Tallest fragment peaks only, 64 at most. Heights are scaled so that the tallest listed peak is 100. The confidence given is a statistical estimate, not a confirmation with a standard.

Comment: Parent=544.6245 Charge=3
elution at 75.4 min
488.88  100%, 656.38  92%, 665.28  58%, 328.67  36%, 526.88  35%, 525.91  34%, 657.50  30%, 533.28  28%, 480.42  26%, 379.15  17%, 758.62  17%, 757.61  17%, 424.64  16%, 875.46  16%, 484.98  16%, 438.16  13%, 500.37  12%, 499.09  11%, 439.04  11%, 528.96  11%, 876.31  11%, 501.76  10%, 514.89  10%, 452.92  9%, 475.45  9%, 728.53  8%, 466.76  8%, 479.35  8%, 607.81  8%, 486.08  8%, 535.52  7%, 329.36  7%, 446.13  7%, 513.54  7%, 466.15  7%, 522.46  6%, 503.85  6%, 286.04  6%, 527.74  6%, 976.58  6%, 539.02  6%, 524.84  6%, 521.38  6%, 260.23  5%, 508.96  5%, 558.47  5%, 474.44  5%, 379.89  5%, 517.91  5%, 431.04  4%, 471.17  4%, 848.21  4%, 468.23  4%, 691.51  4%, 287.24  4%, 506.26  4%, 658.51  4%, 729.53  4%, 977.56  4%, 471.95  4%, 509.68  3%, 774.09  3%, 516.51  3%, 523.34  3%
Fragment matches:
260.23: y2
446.13: y4
656.38: y6
328.67: y6^2
757.61: y7
379.15: y7^2
452.92: y8^2
286.04: b2
499.09: b4
728.53: b6
875.46: b7
438.16: b7^2
976.58: b8
488.88: b8^2
657.50: y6 iso1
729.53: b6 iso1
876.31: b7 iso1
977.56: b8 iso1
Plausible peptides:
  VWNVDNFTPIGEIK, probability 99%
Modified residues: none
Formula: C76H114N18O22
Share of listed intensity explained: 46%
Protein match: Kinesin-like protein KIF21B (Kif21b, Q9QXL1)
Location: 1573-1586
Order taken from the database: V1-W2, N3-V4, D5-N6, P9-I10, G11-E12, I13-K14

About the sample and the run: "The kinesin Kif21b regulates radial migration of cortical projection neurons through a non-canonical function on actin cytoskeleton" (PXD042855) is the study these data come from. The material is from Mus musculus. The sample: material: brain cortex; time: embryonic day 18. Proteins were proteolysed with trypsin. Run on Orbitrap Exploris 480, fragmented with CID. Fragments were measured at unit resolution, so match them within 0.5 m/z.